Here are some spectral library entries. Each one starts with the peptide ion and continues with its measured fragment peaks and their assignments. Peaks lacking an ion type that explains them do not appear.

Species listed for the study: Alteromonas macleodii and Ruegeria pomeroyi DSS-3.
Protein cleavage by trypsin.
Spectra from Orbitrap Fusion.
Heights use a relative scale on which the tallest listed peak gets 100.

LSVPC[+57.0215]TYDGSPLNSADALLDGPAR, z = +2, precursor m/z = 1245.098
175.119|9.2 (y1)
201.123|5.1 (b2)
226.119|1.0 (internal-GPA)
230.096|9.3 (internal-PC[+57.0215]-CO)
258.090|26.0 (internal-PC[+57.0215])
282.181|5.5 (b3-H2O)
286.138|1.0 (internal-LDG)
325.187|1.4 (internal-PLN)
341.128|8.0 (internal-PC[+57.0215]T-H2O)
343.207|4.5 (y3)
359.138|17.1 (internal-PC[+57.0215]T)
383.204|3.6 (y4-NH3)
400.230|100.0 (y4)
515.256|15.0 (y5)
522.198|5.2 (internal-PC[+57.0215]TY)
540.173|1.1 (internal-C[+57.0215]TYD)
598.284|1.0 (internal-PLNSAD)
628.341|13.7 (y6)
637.228|25.8 (internal-PC[+57.0215]TYD)
694.251|1.1 (internal-PC[+57.0215]TYDG)
741.426|6.0 (y7)
812.463|20.7 (y8)
927.488|7.4 (y9)
998.524|7.5 (y10)
1062.458|1.0 (b10-H2O)
1085.559|13.8 (y11)
1087.005|11.3 (y21-NH3++)
1095.509|20.1 (y21++)
1199.602|13.5 (y12)
1312.677|3.0 (y13)
1391.717|1.3 (y14-H2O)
1392.718|3.9 (y14-NH3)
1409.739|65.8 (y14)
1496.767|8.7 (y15)
1553.791|27.1 (y16)
1668.822|15.6 (y17)
1831.889|8.2 (y18)
1832.887|10.6 (y18 isotope)
2189.997|4.3 (y21)
P(correct): 0.99